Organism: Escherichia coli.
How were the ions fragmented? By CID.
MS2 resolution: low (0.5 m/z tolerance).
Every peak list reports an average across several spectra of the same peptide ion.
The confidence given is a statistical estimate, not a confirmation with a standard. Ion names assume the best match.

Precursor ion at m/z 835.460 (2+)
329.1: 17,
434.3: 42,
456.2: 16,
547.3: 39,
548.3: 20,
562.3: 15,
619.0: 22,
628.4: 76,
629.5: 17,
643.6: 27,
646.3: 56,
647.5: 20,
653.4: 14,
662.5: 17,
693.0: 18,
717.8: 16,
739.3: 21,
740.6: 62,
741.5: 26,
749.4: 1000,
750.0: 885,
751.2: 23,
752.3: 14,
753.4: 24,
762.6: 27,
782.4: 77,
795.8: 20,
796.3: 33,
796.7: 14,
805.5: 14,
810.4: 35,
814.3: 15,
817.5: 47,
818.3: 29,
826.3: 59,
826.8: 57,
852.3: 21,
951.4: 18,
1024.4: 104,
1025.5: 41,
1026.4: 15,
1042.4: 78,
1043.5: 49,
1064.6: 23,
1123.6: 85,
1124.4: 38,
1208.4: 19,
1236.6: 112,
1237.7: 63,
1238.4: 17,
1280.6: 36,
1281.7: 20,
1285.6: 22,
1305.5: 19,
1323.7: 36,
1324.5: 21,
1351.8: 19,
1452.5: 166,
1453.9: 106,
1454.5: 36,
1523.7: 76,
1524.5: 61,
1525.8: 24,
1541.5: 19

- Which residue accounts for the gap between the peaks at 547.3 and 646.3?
  Spacing 99.0 -> valine (V), residue mass 99.1.

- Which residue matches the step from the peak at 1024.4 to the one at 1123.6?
  Between the peaks lies a gap of 99.2, matching valine (V), for which the residue mass is 99.1.

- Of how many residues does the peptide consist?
  Residues: 16.

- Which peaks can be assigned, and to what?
  y14²⁺ at 749.4, b14 at 1452.5, b12 at 1236.6, b10 at 1024.4, b11 at 1123.6, y10 at 1042.4, b15 at 1523.7, b12 M+1 at 1237.7, b15 M+1 at 1524.5, p-H2O²⁺ at 826.3, y6 at 646.3, y10 M+1 at 1043.5, y4 at 434.3, y5 at 547.3, b11 M+1 at 1124.4, b13 at 1323.7, a8 at 810.4, y12 at 1285.6, b13 M+1 at 1324.5

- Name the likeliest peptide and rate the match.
  GDLVSRPIGEVLSEAK
ID confidence: 0.99
Next best: none found